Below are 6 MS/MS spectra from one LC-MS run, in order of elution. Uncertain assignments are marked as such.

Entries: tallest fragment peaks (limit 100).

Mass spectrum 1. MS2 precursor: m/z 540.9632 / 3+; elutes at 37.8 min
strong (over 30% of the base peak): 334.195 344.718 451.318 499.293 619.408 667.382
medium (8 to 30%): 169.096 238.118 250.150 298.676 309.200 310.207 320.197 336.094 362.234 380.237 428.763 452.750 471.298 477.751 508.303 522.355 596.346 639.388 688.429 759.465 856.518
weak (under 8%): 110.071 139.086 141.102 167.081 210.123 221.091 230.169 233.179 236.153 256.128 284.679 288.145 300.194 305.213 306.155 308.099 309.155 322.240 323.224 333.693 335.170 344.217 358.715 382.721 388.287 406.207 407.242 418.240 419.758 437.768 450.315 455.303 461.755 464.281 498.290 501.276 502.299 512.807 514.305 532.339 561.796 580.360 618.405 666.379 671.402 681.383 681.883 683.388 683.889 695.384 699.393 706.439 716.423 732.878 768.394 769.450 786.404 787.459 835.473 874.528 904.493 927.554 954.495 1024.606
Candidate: [+304.2071]-GHPAPAS[+79.9663]PAK[+304.2071] (confidence 99%)
Modified residues: a TMTpro tag on the N-terminus, phosphorylation on S7 and a TMTpro tag on K10
Calculated monoisotopic mass: 1619.8682 Da
Order not fixed by the main ion series: none
Fragment annotation: 451.318 y1 +K[+304.2071]; 522.355 y2 +A; 619.408 y3 +P; 310.207 y3^2; 786.404 y4 +S[+79.9663]; 954.495 y6 +PA; 477.751 y6^2; 561.796 y8^2 +PA; 362.234 b1 +[+304.2071]-G; 499.293 b2 +H; 250.150 b2^2; 596.346 b3 +P; 298.676 b3^2; 667.382 b4 +A; 334.195 b4^2; 382.721 b5^2 +P; 835.473 b6 +A; 418.240 b6^2; 688.429 y4-H3PO4; 768.394 y4-H2O; 344.718 y4-H3PO4^2; 759.465 y5-H3PO4; 380.237 y5-H3PO4^2; 856.518 y6-H3PO4; 428.763 y6-H3PO4^2; 927.554 y7-H3PO4; 464.281 y7-H3PO4^2; 1024.606 y8-H3PO4; 512.807 y8-H3PO4^2; 904.493 b7-H3PO4; 452.750 b7-H3PO4^2; 501.276 b8-H3PO4^2; 471.298 a2; 639.388 a4; 508.303 precursor-H3PO4^3; 141.102 internal PA-CO; 169.096 internal PA; 306.155 internal HPA; 336.094 internal PAS[+79.9663]; 110.071 immonium H; 305.213 tag ion

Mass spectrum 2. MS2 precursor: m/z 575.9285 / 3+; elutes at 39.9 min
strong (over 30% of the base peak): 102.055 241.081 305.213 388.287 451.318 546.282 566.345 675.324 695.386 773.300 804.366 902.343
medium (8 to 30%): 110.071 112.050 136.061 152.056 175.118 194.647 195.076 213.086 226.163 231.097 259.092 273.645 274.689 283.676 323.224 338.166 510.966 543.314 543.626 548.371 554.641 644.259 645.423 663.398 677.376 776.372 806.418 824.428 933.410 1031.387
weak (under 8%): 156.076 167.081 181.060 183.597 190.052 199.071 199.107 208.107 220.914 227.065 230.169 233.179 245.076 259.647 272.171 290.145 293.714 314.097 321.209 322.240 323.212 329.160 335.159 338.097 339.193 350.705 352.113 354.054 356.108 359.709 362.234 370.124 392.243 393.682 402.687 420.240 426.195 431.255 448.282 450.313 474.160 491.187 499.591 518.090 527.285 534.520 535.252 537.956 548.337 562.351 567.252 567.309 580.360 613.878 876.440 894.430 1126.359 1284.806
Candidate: [+304.2071]-GS[+79.9663]DEEEEDK[+304.2071] (confidence 99%)
Modified residues: a TMTpro tag on the N-terminus, phosphorylation on S2 and a TMTpro tag on K9
Calculated monoisotopic mass: 1724.7639 Da
Order not fixed by the main ion series: S2-D3
Fragment annotation: 451.318 y1 +K[+304.2071]; 226.163 y1^2; 566.345 y2 +D; 283.676 y2^2; 695.386 y3 +E; 824.428 y4 +E; 362.234 b1 +[+304.2071]-G; 644.259 b3 +S[+79.9663]D; 773.300 b4 +E; 902.343 b5 +E; 1031.387 b6 +E; 548.337 y2-H2O; 677.376 y3-H2O; 339.193 y3-H2O^2; 806.418 y4-H2O; 431.255 b2-H3PO4; 546.282 b3-H3PO4; 675.324 b4-H3PO4; 804.366 b5-H3PO4; 933.410 b6-H3PO4; 227.065 internal DE-H2O; 231.097 internal EE-CO; 241.081 internal EE-H2O; 245.076 internal DE; 259.092 internal EE; 102.055 immonium E; 305.213 tag ion

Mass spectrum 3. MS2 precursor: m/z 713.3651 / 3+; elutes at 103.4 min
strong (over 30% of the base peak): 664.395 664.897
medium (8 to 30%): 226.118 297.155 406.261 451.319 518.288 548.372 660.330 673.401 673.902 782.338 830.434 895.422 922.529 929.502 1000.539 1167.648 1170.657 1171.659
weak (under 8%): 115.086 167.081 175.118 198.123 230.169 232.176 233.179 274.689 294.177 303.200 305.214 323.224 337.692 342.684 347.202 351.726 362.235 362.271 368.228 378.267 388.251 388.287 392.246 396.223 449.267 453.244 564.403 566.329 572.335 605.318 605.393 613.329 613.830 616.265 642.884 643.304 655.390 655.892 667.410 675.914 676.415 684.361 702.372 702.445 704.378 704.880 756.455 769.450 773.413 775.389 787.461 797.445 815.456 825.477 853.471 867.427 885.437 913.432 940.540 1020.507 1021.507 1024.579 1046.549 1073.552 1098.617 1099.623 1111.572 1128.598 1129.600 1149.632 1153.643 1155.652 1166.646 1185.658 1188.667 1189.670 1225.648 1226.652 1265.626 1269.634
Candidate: [+304.2071]-SGS[+79.9663]PSLPQAVGLPSEATR (confidence 99%)
Modified residues: a TMTpro tag on the N-terminus and phosphorylation on S3
Calculated monoisotopic mass: 2137.0741 Da
Order not fixed by the main ion series: P4-L6, P13-E15, A16-T17
Fragment annotation: 175.118 y1 +R; 347.202 y3 +AT; 660.330 y6 +PSE; 773.413 y7 +L; 830.434 y8 +G; 929.502 y9 +V; 1000.539 y10 +A; 1128.598 y11 +Q; 1225.648 y12 +P; 613.329 y12^2; 392.246 b1 +[+304.2071]-S; 449.267 b2 +G; 616.265 b3 +S[+79.9663]; 913.432 b6 +PSL; 643.304 y6-NH3; 1111.572 y11-NH3; 704.378 y14-H2O^2; 704.880 y14-NH3^2; 518.288 b3-H3PO4; 702.372 b5-H3PO4; 782.338 b5-H2O; 815.456 b6-H3PO4; 895.422 b6-H2O; 885.437 a6; 297.155 internal PQA; 396.223 internal PQAV; 453.244 internal PQAVG; 566.329 internal PQAVGL; 305.214 tag ion; 613.830 y12^2 13C; 1129.600 y11 13C; 1226.652 y12 13C

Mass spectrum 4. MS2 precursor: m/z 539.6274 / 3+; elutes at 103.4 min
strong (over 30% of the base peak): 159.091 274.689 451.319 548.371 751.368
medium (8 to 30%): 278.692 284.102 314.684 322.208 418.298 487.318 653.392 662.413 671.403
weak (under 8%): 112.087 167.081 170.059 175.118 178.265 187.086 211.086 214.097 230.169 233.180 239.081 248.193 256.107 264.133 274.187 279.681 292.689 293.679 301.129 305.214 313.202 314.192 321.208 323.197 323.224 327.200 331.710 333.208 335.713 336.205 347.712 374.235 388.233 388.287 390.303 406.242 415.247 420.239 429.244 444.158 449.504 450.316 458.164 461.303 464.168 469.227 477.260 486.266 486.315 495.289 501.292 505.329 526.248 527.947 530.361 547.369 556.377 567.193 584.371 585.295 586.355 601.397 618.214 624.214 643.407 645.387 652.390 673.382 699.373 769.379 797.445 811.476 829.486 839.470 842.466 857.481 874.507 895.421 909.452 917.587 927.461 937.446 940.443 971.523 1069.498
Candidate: [+304.2071]-LS[+79.9663]PSWNPK[+304.2071] (confidence 98%)
Modified residues: a TMTpro tag on the N-terminus, phosphorylation on S2 and a TMTpro tag on K8
Calculated monoisotopic mass: 1615.8620 Da
Order not fixed by the main ion series: P3-S4
Fragment annotation: 451.319 y1 +K[+304.2071]; 548.371 y2 +P; 274.689 y2^2; 662.413 y3 +N; 331.710 y3^2; 418.298 b1 +[+304.2071]-L; 585.295 b2 +S[+79.9663]; 769.379 b4 +PS; 1069.498 b6 +WN; 530.361 y2-H2O; 645.387 y3-NH3; 323.197 y3-NH3^2; 487.318 b2-H3PO4; 584.371 b3-H3PO4; 671.403 b4-H3PO4; 751.368 b4-H2O; 857.481 b5-H3PO4; 937.446 b5-H2O; 971.523 b6-H3PO4; 390.303 a1; 301.129 internal WN; 159.091 immonium W; 305.214 tag ion

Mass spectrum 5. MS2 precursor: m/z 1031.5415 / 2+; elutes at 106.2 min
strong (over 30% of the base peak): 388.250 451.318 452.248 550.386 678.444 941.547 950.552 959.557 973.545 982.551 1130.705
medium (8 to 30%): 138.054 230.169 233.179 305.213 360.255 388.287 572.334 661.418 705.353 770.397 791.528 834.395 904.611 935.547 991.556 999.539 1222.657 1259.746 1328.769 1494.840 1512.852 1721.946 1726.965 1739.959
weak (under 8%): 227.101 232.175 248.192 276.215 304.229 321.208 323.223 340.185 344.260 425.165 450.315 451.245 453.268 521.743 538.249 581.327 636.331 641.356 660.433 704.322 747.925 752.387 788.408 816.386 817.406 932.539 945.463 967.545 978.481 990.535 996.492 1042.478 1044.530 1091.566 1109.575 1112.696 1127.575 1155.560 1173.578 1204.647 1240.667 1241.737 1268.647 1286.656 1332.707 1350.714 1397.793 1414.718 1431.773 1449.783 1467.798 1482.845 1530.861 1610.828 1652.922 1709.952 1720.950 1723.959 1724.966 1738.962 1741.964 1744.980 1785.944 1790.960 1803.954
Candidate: [+304.2071]-M[+15.9949]PSS[+79.9663]EPELIQVK[+304.2071] (confidence 99%)
Modified residues: a TMTpro tag on the N-terminus, oxidation on M1, phosphorylation on S4 and a TMTpro tag on K12
Calculated monoisotopic mass: 2061.0714 Da
Order not fixed by the main ion series: P2-S3, P6-E7
Fragment annotation: 451.318 y1 +K[+304.2071]; 550.386 y2 +V; 678.444 y3 +Q; 791.528 y4 +I; 904.611 y5 +L; 1130.705 y7 +PE; 1259.746 y8 +E; 1610.828 y11 +PSS[+79.9663]; 452.248 b1 +[+304.2071]-M[+15.9949]; 636.331 b3 +PS; 660.433 y3-H2O; 661.418 y3-NH3; 1112.696 y7-H2O; 1241.737 y8-H2O; 1328.769 y9-H3PO4; 1512.852 y11-H3PO4; 572.334 b3-CH4SO; 705.353 b4-H3PO4; 834.395 b5-H3PO4; 1173.578 b8-H3PO4; 1286.656 b9-H3PO4; 1414.718 b10-H3PO4; 982.551 precursor-H3PO4^2; 999.539 precursor-CH4SO^2; 227.101 internal EP; 340.185 internal PEL; 453.268 internal PELI; 581.327 internal PELIQ; 305.213 tag ion

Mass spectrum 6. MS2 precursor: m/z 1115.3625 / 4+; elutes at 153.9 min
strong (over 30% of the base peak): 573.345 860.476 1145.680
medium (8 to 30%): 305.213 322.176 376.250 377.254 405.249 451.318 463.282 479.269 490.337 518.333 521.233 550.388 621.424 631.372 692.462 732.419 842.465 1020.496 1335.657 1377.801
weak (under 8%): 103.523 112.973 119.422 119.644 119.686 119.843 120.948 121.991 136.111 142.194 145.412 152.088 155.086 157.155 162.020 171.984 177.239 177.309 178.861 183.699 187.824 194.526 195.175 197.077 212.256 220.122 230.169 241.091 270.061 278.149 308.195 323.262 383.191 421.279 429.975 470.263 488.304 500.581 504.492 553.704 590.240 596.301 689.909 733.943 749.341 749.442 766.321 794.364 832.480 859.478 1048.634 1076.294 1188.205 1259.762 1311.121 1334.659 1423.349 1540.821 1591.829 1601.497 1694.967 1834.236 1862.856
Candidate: [+304.2071]-ASPATQPPPLLPPST[+79.9663]PGPDATVVGSAPTPLLPPSATAAVK[+304.2071] isolated at M+1 (confidence 30%); alternatively [+304.2071]-ASPATQPPPLLPPSTPGPDATVVGSAPT[+79.9663]PLLPPSATAAVK[+304.2071] isolated at M+1 (confidence 25%); alternatively [+304.2071]-ASPATQPPPLLPPS[+79.9663]TPGPDATVVGSAPTPLLPPSATAAVK[+304.2071] isolated at M+1 (confidence 15%); alternatively [+304.2071]-ASPATQPPPLLPPSTPGPDATVVGS[+79.9663]APTPLLPPSATAAVK[+304.2071] isolated at M+1 (confidence 15%)
The site of the modification is ambiguous.
Fragment annotation, assuming the first: 451.318 y1 +K[+304.2071]; 550.388 y2 +V; 621.424 y3 +A; 692.462 y4 +A; 1048.634 y8; 1145.680 y9 +P; 573.345 y9^2; 1540.821 y29^2; 376.250 b1 +[+304.2071]-A; 463.282 b2 +S; 631.372 b4 +PA; 732.419 b5 +T; 860.476 b6 +Q; 1377.801 b11; 842.465 b6-H2O; 832.480 a6; 308.195 internal PPL; 405.249 internal PPPL; 421.279 internal PPLL; 518.333 internal PPPLL; 305.213 tag ion

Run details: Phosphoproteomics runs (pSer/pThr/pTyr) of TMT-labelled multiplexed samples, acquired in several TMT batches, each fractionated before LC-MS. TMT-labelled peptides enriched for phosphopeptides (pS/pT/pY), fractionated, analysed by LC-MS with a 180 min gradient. The sample: fraction: 1. Protease used: trypsin. The method of fragmentation was HCD.